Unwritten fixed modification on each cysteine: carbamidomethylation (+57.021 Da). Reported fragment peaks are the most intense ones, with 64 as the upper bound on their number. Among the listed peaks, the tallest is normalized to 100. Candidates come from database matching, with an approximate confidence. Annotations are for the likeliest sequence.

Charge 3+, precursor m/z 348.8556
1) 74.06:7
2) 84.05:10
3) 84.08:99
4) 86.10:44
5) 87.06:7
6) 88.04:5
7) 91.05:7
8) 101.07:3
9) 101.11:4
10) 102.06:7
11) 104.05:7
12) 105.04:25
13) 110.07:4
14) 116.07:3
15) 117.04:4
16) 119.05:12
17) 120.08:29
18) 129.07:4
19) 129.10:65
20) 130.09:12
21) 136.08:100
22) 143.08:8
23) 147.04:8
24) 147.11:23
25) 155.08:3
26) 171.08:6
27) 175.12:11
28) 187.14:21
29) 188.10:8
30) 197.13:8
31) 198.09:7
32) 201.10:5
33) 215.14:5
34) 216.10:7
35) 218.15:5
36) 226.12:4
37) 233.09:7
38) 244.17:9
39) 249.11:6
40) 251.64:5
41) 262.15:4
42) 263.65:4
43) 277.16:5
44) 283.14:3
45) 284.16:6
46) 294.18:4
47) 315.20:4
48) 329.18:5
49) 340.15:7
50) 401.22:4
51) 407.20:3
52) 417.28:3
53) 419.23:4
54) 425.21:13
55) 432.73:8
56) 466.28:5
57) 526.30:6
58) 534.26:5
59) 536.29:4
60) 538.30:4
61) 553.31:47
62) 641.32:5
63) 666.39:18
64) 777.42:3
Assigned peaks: y1 +K = 147.11; y1^2+ = 74.06; y3 +YR = 466.28; y4 +S = 553.31; y4^2+ = 277.16; y5 +I = 666.39; y1-H2O = 129.10; y1-NH3 = 130.09; y4-NH3 = 536.29; y7-NH3^2+ = 432.73; int(NTI) = 329.18; int(SYR) = 407.20; imm. K-NH3 = 84.08; imm. L/I = 86.10; imm. N = 87.06; imm. K = 101.11; imm. Y = 136.08
Best hit: YNTISYRK, 98%
Error: +4.8 ppm
Share of listed intensity explained: 58%
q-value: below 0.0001
Observed mass: 1043.545 Da
Residues whose order the peaks leave open: Y1-T3, Y6-R7

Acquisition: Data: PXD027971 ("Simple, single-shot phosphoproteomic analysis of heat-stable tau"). The study covers Macaca mulatta and Rattus norvegicus. Experimental condition: material: dorsolateral prefrontal cortex; time: 28.6 years of age; age group: aged; extract: heat-stable fraction, total lysate (unenriched). Digestion of the proteins employed trypsin. Spectra from Q Exactive.